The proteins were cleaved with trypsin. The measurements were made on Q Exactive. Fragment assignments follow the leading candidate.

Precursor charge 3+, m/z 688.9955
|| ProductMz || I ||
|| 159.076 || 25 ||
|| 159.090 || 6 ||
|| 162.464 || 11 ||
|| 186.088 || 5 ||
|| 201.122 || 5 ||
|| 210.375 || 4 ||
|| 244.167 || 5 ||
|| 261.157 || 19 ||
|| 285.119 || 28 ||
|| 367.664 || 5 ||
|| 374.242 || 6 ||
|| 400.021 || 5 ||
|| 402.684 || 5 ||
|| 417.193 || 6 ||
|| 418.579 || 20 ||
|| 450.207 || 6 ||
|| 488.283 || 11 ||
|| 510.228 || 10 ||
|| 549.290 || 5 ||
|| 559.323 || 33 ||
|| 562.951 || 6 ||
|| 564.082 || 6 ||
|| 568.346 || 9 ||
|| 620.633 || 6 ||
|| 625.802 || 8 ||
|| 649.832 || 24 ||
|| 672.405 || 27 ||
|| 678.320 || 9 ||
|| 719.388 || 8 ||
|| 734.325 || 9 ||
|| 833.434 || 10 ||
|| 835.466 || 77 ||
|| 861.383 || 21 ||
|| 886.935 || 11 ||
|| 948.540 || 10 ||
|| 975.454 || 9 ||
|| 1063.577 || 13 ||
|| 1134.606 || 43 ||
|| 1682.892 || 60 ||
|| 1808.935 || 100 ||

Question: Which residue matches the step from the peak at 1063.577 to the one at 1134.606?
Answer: Observed 71.029, residue mass 71.037, matched to alanine (A).

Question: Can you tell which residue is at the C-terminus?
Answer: Lysine, i.e. K.

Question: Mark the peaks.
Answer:
mz,ion
261.157,y2+
374.242,y3+
488.283,y4+
559.323,y5+
672.405,y6+
835.466,y7+
948.540,y8+
1063.577,y9+
1134.606,y10+
1682.892,y16+
159.076,b2+
833.434,y16-NH3++
1808.935,y18-H3PO4+
285.119,b4-H3PO4+
734.325,b9-H3PO4+
367.664,b9-H3PO4++
417.193,b10-H3PO4++
510.228,b12-H3PO4++
186.088,internal AN
450.207,internal PTGGH

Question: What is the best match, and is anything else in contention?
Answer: SAGS(ph)PTGGHVADIYLANLNK
Match confidence: 95%

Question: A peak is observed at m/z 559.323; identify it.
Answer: The peak at m/z 559.323 is assigned to y5+, which represents the last 5 residues (ANLNK), charge 1+.

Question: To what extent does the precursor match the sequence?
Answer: Taking 688.9965 as the calculated m/z, the error equals -1.5 ppm.